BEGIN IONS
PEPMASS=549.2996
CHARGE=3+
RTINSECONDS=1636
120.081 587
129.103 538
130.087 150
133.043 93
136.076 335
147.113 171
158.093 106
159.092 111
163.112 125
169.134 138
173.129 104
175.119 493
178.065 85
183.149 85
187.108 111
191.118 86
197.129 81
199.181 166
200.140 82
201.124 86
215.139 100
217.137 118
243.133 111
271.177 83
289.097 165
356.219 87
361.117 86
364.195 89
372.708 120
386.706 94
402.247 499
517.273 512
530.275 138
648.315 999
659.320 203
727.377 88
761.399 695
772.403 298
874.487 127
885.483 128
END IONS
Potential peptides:
#1 C(cam)QKLELLLMDNLR - 0.99
Mods: carbamidomethylation on C1
Theoretical neutral mass: 1644.8691 Da
Error: +4.8 ppm
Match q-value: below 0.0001
From protein: Integrin alpha-3 (ITGA3, P26006)
Annotation: 175.119 (y1), 402.247 (y3), 517.273 (y4), 648.315 (y5), 761.399 (y6), 874.487 (y7), 289.097 (b2), 530.275 (b4), 659.320 (b5), 772.403 (b6), 386.706 (b6(2+)), 885.483 (b7), 158.093 (y1-NH3), 271.177 (y2-NH3), 727.377 (b12-H2O(2+)), 133.043 (a1), 215.139 (LE-CO internal), 243.133 (LE internal), 356.219 (LEL internal), 361.117 (MDN internal)

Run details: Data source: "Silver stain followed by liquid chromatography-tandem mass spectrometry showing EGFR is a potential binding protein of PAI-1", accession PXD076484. The sample was sourced from Homo sapiens. Recorded for this sample: strain: Panc-1; material: pancreatic ductal adenocarcinoma cells; treatment: pull-down with bait Flag-PAI-1; extract: anti-Flag immunoprecipitate. The protease used was trypsin. Peptides were fragmented with HCD and the spectra were recorded on Q Exactive Plus.